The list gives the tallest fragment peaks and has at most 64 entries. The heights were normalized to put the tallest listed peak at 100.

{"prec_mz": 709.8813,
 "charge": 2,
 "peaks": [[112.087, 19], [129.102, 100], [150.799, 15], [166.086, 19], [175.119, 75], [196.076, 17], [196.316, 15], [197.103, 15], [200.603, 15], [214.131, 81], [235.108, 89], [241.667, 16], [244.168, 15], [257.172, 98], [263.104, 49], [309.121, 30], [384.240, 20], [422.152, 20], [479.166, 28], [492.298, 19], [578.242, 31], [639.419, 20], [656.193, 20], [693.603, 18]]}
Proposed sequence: RGC[Trioxidation]GGVITLNRPK, probability 35%
Annotation:
ion	m/z
imm R-17	112.09
y1-18	129.10
b2-17	197.10
b2	214.13
y2	244.17
int. LNR	384.24
b4	422.15
b5	479.17
b6	578.24

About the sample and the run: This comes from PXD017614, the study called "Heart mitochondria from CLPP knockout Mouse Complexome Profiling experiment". Sample organism: Mus musculus. Recorded for this sample: material: heart mitochondria; extract: digitonin, BN-PAGE gel slices. Digestion: trypsin. The mass spectrometer used for acquisition was Q Exactive. Where isotope peaks gave a fragment's charge, it was converted to its singly charged m/z.